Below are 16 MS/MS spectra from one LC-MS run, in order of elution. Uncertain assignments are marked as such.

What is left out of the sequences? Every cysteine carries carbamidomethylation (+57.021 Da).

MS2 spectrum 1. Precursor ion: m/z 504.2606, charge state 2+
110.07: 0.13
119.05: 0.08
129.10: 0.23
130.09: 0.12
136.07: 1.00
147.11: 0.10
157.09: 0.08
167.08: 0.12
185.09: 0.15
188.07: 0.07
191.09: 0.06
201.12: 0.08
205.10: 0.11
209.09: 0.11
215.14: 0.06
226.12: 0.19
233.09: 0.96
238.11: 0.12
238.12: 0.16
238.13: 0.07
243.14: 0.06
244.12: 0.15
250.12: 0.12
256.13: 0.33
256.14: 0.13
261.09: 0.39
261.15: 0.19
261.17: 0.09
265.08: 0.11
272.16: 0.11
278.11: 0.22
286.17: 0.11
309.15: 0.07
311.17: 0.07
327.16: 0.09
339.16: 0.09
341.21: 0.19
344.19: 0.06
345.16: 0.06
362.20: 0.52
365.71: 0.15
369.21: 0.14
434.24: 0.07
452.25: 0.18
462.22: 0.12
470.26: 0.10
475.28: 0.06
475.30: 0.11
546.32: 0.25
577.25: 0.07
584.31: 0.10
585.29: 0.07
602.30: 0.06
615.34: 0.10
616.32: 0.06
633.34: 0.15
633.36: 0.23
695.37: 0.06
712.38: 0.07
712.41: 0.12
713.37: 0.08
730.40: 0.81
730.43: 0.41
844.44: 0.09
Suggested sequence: YNPSALTNK
Chance of being right: 0.99
Alternative assignments: none close
Peak annotations: Imm-Y 136.07; y7 730.40; y3 362.20; b2-NH3 261.09; internal PSA 256.13; y5 546.32; y1-H2O 129.10; y6 633.36; b2 278.11; y2 261.15; y2-NH3 244.12; y7 2+ 365.71; internal PSAL 369.21; a2 250.12; y1-NH3 130.09; y7-H2O 712.41; internal ALT 286.17; y6-H2O 615.34; y1 147.11; internal PSALT 470.26; y8 844.44; y7-NH3 713.37; y4 475.28; internal LT 215.14; y6-NH3 616.32; y3-H2O 344.19

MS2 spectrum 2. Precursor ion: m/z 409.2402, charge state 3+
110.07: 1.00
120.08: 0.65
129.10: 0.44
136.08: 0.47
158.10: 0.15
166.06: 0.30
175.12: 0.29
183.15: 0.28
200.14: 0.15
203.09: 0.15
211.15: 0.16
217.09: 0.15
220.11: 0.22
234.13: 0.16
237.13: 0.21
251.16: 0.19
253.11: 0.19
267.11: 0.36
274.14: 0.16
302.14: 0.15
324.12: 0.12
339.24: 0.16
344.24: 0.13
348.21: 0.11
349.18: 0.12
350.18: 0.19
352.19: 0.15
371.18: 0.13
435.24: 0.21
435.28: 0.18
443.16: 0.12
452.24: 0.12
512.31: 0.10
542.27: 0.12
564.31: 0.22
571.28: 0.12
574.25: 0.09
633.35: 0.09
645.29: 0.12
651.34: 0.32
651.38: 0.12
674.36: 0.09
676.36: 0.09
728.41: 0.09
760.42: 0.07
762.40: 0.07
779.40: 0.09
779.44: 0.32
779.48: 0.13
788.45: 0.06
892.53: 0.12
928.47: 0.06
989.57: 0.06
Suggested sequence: VHPIKSEFIR
Chance of being right: 0.99
Alternative assignments: none close
Peak annotations: Imm-H 110.07; Imm-F 120.08; y5 651.34; y6 779.44; y1 175.12; y4 564.31; b2 237.13; internal PIK 339.24; y7 892.53; y6-NH3 762.40; y8 989.57

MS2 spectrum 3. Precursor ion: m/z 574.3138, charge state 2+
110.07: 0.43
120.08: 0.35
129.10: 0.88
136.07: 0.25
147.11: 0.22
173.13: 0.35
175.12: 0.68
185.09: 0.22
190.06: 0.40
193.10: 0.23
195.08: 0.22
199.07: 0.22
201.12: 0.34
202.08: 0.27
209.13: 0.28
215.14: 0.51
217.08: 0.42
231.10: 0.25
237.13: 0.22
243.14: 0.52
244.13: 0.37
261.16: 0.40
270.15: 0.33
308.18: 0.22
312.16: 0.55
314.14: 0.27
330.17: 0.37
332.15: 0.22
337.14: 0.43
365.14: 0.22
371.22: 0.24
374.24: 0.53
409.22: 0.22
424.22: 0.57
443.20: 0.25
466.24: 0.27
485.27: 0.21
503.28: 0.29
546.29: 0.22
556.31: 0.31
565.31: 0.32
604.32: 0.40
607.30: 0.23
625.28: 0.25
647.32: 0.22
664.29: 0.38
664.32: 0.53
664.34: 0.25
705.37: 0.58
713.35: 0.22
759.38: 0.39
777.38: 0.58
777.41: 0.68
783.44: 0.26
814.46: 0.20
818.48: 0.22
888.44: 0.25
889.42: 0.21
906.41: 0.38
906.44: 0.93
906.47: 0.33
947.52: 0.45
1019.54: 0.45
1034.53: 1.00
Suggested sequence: ISELTTEINK
Chance of being right: 0.99
Alternative assignments: none close
Peak annotations: y9 1034.53; y1-H2O 129.10; y6 705.37; b3-H2O 312.16; y3 374.24; y8 947.52; y5 604.32; y2 261.16; y2-NH3 244.13; b3 330.17; a2 173.13; b2 201.12; parent-H2O 2+ 565.31; y4 503.28; y1 147.11; internal TTE 332.15; y7 818.48; y4-H2O 485.27

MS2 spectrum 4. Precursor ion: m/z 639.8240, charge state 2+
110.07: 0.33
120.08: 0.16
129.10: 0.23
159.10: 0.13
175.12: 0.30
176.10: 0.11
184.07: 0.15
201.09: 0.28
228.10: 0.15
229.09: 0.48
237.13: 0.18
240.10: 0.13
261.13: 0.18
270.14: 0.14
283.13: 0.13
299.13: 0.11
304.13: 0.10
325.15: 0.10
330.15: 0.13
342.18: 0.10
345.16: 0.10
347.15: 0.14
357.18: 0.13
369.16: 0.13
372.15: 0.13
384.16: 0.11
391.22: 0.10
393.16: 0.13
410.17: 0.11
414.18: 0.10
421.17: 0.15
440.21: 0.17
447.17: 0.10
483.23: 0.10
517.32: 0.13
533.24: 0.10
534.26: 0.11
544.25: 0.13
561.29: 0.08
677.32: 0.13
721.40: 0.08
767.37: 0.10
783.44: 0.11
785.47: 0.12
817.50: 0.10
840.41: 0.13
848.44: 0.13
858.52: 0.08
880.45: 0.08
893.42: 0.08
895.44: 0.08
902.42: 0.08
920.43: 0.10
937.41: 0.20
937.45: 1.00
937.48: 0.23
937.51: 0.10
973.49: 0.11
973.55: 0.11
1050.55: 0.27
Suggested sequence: NNIPYCIATGR
Chance of being right: 0.90
Alternative assignments: none close
Peak annotations: y8 937.45; b2 229.09; y1 175.12; y9 1050.55; y5 517.32; y7 840.41; b3-NH3 325.15; b3 342.18; internal CIA 345.16; y8-NH3 920.43

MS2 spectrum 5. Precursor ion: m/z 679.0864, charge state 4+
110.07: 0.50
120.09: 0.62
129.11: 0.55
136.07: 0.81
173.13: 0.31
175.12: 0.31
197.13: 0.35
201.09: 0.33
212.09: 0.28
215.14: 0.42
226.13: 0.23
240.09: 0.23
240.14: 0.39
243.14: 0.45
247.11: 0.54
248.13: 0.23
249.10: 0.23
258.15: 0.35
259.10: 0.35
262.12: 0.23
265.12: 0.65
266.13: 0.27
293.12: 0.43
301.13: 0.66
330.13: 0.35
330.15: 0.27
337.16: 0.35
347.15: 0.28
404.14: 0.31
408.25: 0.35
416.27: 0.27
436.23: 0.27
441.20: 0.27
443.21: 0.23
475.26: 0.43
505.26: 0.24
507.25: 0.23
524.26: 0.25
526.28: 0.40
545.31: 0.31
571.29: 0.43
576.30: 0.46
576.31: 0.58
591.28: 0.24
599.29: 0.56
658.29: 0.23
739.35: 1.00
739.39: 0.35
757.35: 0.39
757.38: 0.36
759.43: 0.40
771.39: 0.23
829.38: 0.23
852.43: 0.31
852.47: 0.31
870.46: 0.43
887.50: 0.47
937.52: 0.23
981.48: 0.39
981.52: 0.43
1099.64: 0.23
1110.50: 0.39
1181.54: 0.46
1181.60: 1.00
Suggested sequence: VAQHYASLQEYEIAEELYTKGDR
Chance of being right: 0.90
Alternative assignments: none close
Peak annotations: b7-H2O 739.35; y10 1181.60; Imm-Y 136.07; y5 576.31; b5 599.29; Imm-H 110.07; b8 870.46; y4 475.26; y8 981.48; b10-NH3 1110.50; b7 757.35; internal AQH 337.16; internal AEE 330.13; b8-H2O 852.43; y7 852.47; b4 436.23; y10 2+ 591.28; internal EIAE 443.21

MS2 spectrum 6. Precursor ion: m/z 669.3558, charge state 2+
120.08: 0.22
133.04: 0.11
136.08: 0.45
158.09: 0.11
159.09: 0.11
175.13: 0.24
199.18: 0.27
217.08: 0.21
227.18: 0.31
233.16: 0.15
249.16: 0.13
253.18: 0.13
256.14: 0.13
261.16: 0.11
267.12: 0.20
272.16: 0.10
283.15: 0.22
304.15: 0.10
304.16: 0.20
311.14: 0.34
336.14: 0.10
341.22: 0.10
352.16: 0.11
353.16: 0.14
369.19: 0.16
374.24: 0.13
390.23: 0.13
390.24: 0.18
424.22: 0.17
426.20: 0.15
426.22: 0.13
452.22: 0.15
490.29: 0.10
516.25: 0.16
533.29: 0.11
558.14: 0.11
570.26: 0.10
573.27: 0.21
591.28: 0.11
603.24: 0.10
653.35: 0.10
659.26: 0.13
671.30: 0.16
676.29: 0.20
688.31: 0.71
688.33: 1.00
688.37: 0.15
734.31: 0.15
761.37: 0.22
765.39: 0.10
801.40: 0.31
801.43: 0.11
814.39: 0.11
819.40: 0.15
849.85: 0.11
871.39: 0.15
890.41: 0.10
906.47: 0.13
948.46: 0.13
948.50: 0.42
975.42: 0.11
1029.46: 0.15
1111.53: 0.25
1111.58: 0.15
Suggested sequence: LLYFLPASEER
Chance of being right: 0.99
Alternative assignments: none close
Peak annotations: y6 688.33; Imm-Y 136.08; b2 227.18; y7 801.40; a2 199.18; y9 1111.53; Imm-F 120.08; y5-H2O 573.27; y2 304.16; b3 390.24; internal LYF 424.22; y6-NH3 671.30; y8 948.46; y1-NH3 158.09; y5 591.28

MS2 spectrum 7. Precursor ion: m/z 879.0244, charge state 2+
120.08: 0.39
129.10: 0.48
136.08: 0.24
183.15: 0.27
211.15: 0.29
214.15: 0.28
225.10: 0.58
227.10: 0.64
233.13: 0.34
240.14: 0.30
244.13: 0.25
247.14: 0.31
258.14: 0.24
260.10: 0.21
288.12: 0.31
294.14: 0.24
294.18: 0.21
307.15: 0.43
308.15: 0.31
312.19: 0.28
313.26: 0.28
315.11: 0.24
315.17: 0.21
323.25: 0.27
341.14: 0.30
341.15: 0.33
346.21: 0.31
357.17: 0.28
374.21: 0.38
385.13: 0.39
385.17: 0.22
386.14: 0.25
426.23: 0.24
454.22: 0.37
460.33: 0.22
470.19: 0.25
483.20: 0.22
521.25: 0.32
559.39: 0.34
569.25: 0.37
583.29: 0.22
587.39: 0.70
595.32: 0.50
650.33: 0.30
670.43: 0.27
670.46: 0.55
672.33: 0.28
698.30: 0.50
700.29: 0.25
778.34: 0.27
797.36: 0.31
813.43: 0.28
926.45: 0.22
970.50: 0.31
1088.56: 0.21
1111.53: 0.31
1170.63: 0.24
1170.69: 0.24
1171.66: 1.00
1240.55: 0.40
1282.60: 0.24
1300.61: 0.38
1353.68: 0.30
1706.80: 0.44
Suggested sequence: KIVFVPGCSVPLTIVK
Chance of being right: 0.60
Alternative assignments: other (prob. 0.40)
Peak annotations: b5 587.39; y6 670.46; y1-H2O 129.10; Imm-F 120.08; b9-H2O 970.50; a3 313.26; b3-H2O 323.25; y11 1170.63

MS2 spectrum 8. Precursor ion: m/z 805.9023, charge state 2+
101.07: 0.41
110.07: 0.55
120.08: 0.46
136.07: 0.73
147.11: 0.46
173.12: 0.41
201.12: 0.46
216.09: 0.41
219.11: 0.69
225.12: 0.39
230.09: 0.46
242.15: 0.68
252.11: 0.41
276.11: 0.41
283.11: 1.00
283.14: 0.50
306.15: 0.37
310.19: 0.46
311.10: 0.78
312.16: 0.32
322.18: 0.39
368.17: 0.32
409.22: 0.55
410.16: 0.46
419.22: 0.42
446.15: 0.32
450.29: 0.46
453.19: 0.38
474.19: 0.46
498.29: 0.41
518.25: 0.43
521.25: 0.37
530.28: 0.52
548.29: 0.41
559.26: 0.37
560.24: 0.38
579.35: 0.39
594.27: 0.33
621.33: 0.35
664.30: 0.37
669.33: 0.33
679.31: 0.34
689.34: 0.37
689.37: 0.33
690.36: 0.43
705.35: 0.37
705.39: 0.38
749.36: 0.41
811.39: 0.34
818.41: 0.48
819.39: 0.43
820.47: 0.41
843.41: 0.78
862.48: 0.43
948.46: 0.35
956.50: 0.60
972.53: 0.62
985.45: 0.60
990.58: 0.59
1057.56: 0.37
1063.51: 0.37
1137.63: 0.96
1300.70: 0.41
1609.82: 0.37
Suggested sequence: M[Oxidation]YYFGIAALDRFK
Chance of being right: 0.99
Alternative assignments: none close
Peak annotations: a2 283.11; y10 1137.63; b2 311.10; Imm-Y 136.07; internal GIA 242.15; y9 990.58; Imm-F 120.08; y1 147.11; y3 450.29; y4-NH3 548.29; y7 820.47; y11 1300.70

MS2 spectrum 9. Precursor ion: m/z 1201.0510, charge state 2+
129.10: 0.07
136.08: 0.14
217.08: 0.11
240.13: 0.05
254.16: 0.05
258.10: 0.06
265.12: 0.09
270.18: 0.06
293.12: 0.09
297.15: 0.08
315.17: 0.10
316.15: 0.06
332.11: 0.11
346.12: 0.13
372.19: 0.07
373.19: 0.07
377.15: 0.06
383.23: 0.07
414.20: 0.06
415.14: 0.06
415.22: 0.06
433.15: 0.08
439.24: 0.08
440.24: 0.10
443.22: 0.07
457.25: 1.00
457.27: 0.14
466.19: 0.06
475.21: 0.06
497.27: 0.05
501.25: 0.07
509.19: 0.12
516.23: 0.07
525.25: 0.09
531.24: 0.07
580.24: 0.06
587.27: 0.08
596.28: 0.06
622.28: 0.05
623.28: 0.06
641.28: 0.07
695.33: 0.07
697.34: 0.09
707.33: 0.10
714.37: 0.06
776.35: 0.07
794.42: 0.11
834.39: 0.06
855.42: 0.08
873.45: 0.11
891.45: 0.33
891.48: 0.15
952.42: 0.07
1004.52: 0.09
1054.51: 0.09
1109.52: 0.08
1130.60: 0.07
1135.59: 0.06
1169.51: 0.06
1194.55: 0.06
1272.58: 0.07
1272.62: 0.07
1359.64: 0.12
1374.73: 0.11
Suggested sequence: SEEYLLCFSHMGLYVDPQGR
Chance of being right: 0.90
Alternative assignments: none close
Peak annotations: y4 457.25; Imm-Y 136.08; b3 346.12; y12 1359.64; b4 509.19; b2 217.08; y9 1004.52; y4-H2O 439.24; y11 1272.62; b5 622.28

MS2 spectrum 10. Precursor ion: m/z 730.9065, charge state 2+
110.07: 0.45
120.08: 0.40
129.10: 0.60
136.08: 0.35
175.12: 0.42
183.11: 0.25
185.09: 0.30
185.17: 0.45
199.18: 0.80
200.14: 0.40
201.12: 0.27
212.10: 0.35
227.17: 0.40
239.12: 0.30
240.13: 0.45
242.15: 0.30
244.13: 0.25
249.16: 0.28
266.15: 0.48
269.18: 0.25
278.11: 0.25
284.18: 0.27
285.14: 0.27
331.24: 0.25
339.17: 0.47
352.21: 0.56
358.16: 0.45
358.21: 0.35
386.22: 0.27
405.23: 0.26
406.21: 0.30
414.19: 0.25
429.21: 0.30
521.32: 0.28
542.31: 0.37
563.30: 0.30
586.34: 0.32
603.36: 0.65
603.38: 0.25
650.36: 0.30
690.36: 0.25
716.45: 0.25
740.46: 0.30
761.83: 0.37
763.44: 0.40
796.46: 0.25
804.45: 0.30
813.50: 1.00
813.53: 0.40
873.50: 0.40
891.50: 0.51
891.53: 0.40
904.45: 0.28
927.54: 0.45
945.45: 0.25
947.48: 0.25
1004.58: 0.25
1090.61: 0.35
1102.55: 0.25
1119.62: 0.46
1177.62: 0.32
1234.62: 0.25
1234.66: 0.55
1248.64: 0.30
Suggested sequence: LIGSYNPLPFLAR
Chance of being right: 0.90
Alternative assignments: none close
Peak annotations: y7 813.50; a2 199.18; y5 603.36; y11 1234.66; y8 927.54; y1 175.12; Imm-F 120.08; b2 227.17; internal LPF 358.21; y9 1090.61; y5-NH3 586.34; y10 1177.62; y6 716.45; y7-NH3 796.46

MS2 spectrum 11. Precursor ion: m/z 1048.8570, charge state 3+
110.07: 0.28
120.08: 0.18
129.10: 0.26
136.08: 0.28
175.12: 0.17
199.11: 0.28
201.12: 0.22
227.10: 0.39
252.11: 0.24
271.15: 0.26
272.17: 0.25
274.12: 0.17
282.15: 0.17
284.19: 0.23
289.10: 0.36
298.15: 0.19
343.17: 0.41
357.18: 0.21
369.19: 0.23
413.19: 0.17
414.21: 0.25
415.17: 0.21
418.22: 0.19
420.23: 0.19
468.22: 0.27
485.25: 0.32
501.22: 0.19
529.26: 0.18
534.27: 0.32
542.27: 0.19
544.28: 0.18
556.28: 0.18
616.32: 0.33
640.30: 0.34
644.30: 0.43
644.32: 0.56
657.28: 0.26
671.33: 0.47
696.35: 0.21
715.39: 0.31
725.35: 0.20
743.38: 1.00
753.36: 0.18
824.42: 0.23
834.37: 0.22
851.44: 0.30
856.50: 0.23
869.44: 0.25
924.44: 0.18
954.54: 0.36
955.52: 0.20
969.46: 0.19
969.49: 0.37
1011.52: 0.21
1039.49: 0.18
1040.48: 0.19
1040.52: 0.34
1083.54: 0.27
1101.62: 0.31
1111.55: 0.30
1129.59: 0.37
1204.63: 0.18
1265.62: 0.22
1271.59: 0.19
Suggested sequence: NRFPEVPEAACQLVSLEGLSLYHNCLK
Chance of being right: 0.90
Alternative assignments: none close
Peak annotations: b6 743.38; b5 644.32; y5 671.33; b8 969.49; y9-H2O 1129.59; b9 1040.52; a5 616.32; y4 534.27; b8 2+ 485.25; a6 715.39; b10 1111.55; Imm-H 110.07; Imm-Y 136.08; y1-H2O 129.10; b2 271.15; y3 420.23; b11 1271.59; b3 418.22; b10 2+ 556.28; Imm-F 120.08; y10 1204.63

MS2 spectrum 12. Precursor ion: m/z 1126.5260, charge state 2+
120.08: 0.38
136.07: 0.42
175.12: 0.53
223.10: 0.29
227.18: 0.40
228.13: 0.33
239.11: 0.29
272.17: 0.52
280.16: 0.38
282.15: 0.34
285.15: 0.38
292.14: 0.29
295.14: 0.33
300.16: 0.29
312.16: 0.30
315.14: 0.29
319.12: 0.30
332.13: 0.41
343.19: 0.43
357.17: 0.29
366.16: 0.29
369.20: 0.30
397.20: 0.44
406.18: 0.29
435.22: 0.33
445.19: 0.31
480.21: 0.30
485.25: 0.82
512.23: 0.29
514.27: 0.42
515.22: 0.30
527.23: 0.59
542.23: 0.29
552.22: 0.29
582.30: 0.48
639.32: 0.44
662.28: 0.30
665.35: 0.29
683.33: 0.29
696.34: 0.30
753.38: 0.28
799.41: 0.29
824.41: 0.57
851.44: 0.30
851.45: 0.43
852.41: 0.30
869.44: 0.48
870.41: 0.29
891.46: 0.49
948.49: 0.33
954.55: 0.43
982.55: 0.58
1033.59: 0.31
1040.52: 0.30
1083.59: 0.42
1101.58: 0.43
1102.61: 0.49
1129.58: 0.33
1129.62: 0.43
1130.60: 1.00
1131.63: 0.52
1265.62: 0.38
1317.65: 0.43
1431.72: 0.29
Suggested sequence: FFTDYFNSVCQGTHILFR
Chance of being right: 0.60
Alternative assignments: other (prob. 0.40)
Peak annotations: y1 175.12; y11 1317.65; Imm-F 120.08; b2 295.14; y12 1431.72

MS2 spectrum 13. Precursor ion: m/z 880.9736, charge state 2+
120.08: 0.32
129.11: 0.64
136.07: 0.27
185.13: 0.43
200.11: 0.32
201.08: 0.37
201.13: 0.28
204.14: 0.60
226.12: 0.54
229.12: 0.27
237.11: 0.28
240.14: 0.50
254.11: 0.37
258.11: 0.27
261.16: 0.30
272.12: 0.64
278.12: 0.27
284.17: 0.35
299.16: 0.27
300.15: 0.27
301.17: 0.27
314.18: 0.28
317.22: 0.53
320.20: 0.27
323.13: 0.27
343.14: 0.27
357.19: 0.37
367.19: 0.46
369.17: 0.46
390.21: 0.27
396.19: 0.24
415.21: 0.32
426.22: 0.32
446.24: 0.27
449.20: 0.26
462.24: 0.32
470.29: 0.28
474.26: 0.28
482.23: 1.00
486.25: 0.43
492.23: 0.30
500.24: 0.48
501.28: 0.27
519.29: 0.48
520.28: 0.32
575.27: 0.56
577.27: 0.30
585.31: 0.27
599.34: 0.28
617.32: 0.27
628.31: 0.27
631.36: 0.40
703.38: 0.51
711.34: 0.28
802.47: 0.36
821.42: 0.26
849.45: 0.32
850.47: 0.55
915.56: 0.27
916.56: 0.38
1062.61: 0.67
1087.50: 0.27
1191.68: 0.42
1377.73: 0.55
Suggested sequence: EAALDAQFLVLASDLGK
Chance of being right: 0.99
Alternative assignments: none close
Peak annotations: b5-H2O 482.23; y10 1062.61; b3 272.12; y2 204.14; y3 317.22; b5 500.24; y5 519.29; b4-H2O 367.19; y12 2+ 631.36; b2 201.08; b3-H2O 254.11; y8 802.47; y4-NH3 415.21; Imm-F 120.08; y9 915.56

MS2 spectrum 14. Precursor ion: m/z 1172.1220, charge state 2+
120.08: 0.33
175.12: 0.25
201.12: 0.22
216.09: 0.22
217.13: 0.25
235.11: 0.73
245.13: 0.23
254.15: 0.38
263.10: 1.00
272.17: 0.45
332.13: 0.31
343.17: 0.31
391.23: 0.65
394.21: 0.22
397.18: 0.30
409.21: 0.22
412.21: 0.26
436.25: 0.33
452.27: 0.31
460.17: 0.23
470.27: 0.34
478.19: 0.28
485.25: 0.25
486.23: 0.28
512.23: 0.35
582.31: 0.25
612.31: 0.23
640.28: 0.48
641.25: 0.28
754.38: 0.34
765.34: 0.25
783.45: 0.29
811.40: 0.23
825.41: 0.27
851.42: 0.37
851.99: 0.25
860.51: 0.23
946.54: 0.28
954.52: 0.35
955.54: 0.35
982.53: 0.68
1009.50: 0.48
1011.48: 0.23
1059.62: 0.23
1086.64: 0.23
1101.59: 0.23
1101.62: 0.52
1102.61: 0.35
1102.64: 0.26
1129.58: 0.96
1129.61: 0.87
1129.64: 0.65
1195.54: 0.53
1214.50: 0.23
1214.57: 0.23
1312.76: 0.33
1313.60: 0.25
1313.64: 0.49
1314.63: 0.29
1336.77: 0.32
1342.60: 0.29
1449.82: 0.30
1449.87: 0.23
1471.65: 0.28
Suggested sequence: DFSQYPGVLYSLLGGNKLPFK
Chance of being right: 0.90
Alternative assignments: none close
Peak annotations: b2 263.10; a2 235.11; y3 391.23; internal PGV 254.15; Imm-F 120.08; y12 1336.77; b3-H2O 332.13; b4 478.19; b5 641.25; y16 2+ 851.99; y8 860.51; y13 1449.87

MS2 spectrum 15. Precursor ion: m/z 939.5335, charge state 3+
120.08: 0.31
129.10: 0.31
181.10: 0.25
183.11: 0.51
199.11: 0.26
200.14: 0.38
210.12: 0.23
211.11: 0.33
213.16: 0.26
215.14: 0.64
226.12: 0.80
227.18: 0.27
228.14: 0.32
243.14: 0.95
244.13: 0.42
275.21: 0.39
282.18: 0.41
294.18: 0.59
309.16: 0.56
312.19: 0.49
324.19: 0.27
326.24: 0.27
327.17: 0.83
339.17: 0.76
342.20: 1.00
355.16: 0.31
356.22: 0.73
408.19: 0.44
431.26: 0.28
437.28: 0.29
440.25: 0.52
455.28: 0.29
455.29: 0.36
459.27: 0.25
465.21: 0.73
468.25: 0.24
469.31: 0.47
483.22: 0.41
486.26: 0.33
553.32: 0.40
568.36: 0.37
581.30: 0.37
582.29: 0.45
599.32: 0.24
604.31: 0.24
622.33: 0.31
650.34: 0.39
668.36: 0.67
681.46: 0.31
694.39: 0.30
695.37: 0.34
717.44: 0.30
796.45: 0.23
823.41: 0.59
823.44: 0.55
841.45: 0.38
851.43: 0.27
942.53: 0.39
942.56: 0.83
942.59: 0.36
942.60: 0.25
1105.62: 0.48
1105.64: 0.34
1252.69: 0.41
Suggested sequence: QVQSGVLEVISIPTLFYPQTLLDKK
Chance of being right: 0.90
Alternative assignments: none close
Peak annotations: internal VLE 342.20; y8 942.56; internal PQT 327.17; b3-NH3 339.17; internal PQTLLD 668.36; b8-H2O 823.44; internal PQTL 440.25; internal IPT 312.19; y9 1105.62; b6-NH3 582.29; internal FYP 408.19; y10 1252.69; b5-NH3 483.22; y9 2+ 553.32; y2 275.21; a2 200.14; b8 841.45; b6-H2O 581.30; b7-NH3 695.37; b2-NH3 211.11; b2 228.14; Imm-F 120.08; y1-H2O 129.10; internal PTLFY 622.33; b7-H2O 694.39; y6 717.44; b6 599.32; b2-H2O 210.12

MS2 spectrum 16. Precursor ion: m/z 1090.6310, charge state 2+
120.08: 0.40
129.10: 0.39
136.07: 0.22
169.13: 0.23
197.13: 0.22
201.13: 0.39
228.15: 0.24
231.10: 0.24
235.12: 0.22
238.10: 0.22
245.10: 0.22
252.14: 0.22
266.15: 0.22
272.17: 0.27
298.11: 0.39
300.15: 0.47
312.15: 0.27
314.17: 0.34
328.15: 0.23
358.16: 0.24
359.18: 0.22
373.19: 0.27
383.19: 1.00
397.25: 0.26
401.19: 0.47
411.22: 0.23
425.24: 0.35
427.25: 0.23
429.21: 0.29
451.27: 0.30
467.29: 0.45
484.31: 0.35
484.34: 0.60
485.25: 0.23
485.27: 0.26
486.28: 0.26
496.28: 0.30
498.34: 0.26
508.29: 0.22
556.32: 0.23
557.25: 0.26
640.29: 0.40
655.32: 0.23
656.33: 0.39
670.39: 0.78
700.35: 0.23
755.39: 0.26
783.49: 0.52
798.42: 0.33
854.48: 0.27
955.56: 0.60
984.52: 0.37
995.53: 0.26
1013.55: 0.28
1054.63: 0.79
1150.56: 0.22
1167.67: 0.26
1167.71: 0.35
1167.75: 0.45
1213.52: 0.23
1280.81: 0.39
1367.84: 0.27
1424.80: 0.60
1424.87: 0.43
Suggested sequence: ADITLIEGSLLVTAIGEPVLR
Chance of being right: 0.90
Alternative assignments: none close
Peak annotations: b4-H2O 383.19; y10 1054.63; y6 670.39; y9 955.56; y4 484.34; y7 783.49; b3 300.15; y14 1424.87; y12 1280.81; y11 1167.71; b5-H2O 496.28; b10 1013.55; a3 272.17; y13 1367.84; b10-H2O 995.53

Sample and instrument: Origin (species): Mus musculus. Sample details: material: testis; genotype: PRSS37-EGFP knock-in heterozygous; extract: anti-GFP immunoprecipitation. Digestion: trypsin. Acquired on TripleTOF 5600.